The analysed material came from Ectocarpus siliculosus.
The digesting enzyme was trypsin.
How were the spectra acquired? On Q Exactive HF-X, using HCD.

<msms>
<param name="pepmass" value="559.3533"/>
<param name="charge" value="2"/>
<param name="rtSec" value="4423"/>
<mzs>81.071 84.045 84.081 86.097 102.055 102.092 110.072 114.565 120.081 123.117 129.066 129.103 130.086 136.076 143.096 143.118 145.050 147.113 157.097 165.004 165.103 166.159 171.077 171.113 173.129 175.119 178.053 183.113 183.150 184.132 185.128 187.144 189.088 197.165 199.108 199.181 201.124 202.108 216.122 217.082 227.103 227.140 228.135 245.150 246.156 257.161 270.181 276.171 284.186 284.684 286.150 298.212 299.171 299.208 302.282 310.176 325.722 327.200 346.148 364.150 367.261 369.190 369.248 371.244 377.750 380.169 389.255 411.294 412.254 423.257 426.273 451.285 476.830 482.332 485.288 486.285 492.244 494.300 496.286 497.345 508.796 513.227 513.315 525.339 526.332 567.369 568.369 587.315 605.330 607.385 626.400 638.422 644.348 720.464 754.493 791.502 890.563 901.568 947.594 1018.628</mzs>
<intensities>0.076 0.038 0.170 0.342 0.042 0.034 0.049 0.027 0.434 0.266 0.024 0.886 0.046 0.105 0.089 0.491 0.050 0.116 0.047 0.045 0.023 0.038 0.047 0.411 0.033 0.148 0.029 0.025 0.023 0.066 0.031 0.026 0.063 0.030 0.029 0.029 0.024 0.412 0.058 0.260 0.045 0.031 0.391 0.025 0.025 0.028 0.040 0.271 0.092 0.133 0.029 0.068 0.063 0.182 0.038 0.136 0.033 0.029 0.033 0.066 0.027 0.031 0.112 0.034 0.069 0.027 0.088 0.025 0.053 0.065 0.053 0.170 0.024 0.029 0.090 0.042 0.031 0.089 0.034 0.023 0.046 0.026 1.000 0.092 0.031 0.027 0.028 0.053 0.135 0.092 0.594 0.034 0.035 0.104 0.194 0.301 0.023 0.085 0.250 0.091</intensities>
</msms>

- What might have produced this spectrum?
  VAGVALLALYK, 99%

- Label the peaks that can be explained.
  147.113 y1, 310.176 y2, 423.257 y3, 494.300 y4, 607.385 y5, 720.464 y6, 791.502 y7, 890.563 y8, 947.594 y9, 1018.628 y10, 171.113 b2, 228.135 b3, 327.200 b4, 129.103 y1-H2O, 130.086 y1-NH3, 143.118 a2, 299.208 a4, 298.212 int(ALL), 299.171 int(AGVA), 369.248 int(ALLA), 411.294 int(LLAL), 84.081 Imm-K-NH3, 86.097 Imm-L/I, 136.076 Imm-Y

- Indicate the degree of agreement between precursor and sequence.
  The calculated m/z equals 559.3526; accordingly, the error equals +1.2 ppm.